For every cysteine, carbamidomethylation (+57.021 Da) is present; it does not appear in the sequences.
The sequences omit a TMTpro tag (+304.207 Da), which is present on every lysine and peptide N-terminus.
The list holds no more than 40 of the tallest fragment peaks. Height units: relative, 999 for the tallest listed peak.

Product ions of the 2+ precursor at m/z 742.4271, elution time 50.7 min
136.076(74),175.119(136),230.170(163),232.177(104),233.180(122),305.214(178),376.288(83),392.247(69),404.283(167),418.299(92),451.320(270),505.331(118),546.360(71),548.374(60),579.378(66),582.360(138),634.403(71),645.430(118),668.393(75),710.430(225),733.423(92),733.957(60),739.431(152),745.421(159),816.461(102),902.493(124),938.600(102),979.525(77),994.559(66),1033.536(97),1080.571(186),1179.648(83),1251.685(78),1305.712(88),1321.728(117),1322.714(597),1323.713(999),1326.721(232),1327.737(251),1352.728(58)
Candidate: VTYAYMK (0.99)
PTMs: only the fixed ones | Elemental formula: C57[13C]14H112N10[15N]4O17S | Precursor error: -0.4 ppm | Cleavages seen: 6 of 6 | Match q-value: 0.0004 | Protein's organism: Mus musculus | Neutral mass: 1482.840 Da | Stretches of unproven order: none
Identified fragments: Y immonium at 136.076 | whole tag at 305.214 | a1+ at 376.288 | b1+ at 404.283 | y1+ at 451.320 | b2+ at 505.331 | y2+ at 582.360 | b3+ at 668.393 | prec-H2O++ at 733.423 | b4+ at 739.431 | y3+ at 745.421 | y4+ at 816.461 | b5+ at 902.493 | y5+ at 979.525 | b6+ at 1033.536 | y6+ at 1080.571

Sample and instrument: The origin of the sample is Mus musculus. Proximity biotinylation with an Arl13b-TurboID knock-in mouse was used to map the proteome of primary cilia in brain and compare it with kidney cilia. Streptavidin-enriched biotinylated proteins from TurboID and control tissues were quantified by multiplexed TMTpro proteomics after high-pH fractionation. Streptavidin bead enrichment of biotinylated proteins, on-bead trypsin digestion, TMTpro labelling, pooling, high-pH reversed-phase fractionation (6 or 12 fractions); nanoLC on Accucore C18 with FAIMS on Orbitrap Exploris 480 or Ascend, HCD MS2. Conditions of this sample: extract: streptavidin-enriched biotinylated proteins; fraction: fraction 9. Protease used: trypsin. Spectra were acquired by HCD fragmentation.